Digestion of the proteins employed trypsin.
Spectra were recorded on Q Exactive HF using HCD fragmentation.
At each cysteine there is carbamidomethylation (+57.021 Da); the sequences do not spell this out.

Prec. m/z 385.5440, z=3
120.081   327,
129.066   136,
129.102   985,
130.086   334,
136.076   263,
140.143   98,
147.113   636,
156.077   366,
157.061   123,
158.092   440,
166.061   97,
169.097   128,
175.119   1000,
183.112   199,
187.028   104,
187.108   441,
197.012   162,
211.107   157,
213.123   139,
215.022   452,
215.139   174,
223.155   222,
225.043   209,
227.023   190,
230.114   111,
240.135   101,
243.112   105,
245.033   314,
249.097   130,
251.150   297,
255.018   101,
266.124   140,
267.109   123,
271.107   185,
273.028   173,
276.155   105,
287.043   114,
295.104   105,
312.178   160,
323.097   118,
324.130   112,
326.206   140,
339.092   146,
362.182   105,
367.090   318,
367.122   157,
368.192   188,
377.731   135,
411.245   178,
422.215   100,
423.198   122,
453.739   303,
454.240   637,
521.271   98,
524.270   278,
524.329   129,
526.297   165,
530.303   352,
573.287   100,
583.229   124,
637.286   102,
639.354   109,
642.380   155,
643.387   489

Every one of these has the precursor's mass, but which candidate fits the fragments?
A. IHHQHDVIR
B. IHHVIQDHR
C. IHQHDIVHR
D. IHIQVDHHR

Option C: IHQHDIVHR.

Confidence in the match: high
Ions assigned:
* 158.09 = y1-NH3
* 175.12 = y1
* 223.16 = a2
* 251.15 = b2
* 312.18 = y2
* 362.18 = b3-NH3
* 411.25 = y3
* 521.27 = y8^2
* 524.33 = y4
* 639.35 = y5